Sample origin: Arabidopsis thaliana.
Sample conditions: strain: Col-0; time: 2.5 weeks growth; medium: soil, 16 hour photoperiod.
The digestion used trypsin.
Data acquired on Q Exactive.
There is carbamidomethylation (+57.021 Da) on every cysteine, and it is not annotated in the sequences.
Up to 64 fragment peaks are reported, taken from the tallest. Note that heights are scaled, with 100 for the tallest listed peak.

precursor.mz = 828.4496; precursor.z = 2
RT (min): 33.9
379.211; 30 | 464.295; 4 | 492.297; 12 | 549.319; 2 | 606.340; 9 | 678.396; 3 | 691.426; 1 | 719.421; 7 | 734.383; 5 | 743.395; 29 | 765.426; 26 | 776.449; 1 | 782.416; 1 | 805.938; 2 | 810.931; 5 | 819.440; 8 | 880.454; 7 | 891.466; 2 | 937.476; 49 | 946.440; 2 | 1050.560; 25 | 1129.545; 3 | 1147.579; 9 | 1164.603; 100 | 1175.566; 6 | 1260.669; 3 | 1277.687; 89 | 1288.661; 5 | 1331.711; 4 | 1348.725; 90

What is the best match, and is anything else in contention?
GLHAINLGDSGFTVVR [99%]

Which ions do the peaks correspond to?
b4 at 379.211 | a5 at 464.295 | b5 at 492.297 | b6 at 606.340 | y6 at 678.396 | a7 at 691.426 | b7 at 719.421 | y14^2 at 743.395 | y7 at 765.426 | b8 at 776.449 | precursor-H2O^2 at 819.440 | y8 at 880.454 | b9 at 891.466 | y9 at 937.476 | y10 at 1050.560 | y11-NH3 at 1147.579 | y11 at 1164.603 | y12-NH3 at 1260.669 | y12 at 1277.687 | y13 at 1348.725

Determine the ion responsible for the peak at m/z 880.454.
What appears at m/z 880.454 is y8, namely the last 8 residues (DSGFTVVR), charge 1+.

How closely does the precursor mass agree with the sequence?
The error is +3.3 ppm, given a calculated m/z of 828.4468.

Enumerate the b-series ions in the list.
b4, b5, b6, b7, b8 and b9.

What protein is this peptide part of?
Probable protein phosphatase 2C 80 (At5g66720, Q9LVQ8), residues 270 to 285.